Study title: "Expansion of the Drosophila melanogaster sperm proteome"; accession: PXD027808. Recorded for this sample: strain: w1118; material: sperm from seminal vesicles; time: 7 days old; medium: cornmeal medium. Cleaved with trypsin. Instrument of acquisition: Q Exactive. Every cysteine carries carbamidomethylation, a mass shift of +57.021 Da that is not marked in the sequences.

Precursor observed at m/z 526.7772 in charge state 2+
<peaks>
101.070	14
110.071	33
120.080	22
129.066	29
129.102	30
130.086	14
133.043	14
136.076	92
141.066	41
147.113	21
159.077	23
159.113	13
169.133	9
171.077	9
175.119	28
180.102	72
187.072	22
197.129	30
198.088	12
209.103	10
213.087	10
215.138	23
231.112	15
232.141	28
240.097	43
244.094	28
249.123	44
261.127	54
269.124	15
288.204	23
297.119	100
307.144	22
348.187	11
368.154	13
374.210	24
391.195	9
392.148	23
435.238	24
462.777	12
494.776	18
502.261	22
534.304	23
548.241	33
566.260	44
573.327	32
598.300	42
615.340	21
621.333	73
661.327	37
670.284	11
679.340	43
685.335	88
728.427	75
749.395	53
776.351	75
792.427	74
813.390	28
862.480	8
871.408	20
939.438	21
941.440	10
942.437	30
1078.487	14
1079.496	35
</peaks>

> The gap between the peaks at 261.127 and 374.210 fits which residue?
Here the gap is 113.083, a match for leucine or isoleucine (L/I) with its residue mass of 113.084.

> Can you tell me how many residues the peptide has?
Residue count: 10.

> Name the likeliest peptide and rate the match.
LM[+15.9949]LLAM[+15.9949]GGSK
Assignment confidence: confident

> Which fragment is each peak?
129.10 [y1-H2O], 130.09 [y1-NH3], 147.11 [y1], 197.13 [b2-CH4SO], 261.13 [b2], 348.19 [y4], 374.21 [b3], 494.78 [precursor-CH4SO²⁺], 502.26 [y6-CH4SO], 566.26 [y6], 661.33 [y7-H2O], 679.34 [y7], 728.43 [y8-CH4SO], 792.43 [y8]

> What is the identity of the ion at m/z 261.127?
At m/z 261.127: b2, corresponding to the first 2 residues (LM), charge 1+.

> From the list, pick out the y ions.
y1, y4, y6, y7 and y8.

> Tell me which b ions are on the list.
b2 and b3.

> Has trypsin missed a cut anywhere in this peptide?
There are none.